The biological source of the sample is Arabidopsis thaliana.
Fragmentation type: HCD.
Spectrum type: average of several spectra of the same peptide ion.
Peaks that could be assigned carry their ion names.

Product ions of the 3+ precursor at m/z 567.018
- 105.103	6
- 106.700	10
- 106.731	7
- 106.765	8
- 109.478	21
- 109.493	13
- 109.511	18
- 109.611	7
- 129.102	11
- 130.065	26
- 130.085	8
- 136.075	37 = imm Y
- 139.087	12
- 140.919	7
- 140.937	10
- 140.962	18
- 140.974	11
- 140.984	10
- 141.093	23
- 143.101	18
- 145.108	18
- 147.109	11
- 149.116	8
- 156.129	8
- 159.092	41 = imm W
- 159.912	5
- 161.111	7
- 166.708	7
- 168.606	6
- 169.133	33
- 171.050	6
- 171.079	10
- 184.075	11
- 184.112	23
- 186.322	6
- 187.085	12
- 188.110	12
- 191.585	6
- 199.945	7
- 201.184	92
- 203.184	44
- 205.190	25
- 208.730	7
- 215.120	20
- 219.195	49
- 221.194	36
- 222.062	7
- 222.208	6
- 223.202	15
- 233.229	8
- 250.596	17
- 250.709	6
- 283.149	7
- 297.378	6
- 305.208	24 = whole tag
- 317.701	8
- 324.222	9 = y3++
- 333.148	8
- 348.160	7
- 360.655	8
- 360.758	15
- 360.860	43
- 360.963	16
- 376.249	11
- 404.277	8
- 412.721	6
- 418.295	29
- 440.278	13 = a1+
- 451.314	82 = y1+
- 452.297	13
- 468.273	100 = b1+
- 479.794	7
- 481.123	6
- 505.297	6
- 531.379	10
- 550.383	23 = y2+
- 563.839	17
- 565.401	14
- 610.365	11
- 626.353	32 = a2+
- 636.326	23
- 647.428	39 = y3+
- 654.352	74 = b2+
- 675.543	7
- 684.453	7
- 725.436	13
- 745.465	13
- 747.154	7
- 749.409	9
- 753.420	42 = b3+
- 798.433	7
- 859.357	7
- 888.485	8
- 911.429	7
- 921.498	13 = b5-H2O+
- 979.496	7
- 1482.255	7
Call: [iTRAQ8plex]-YWVVSLPVK[iTRAQ8plex] (0.99)
Modified residues: an iTRAQ 8-plex tag on the N-terminus and an iTRAQ 8-plex tag on K9
Theoretical neutral mass: 1698.0330 Da
Bond coverage: 6 of 8
Source protein: V-type proton ATPase subunit C (VHA-C, Q9SDS7)
Location: 5-13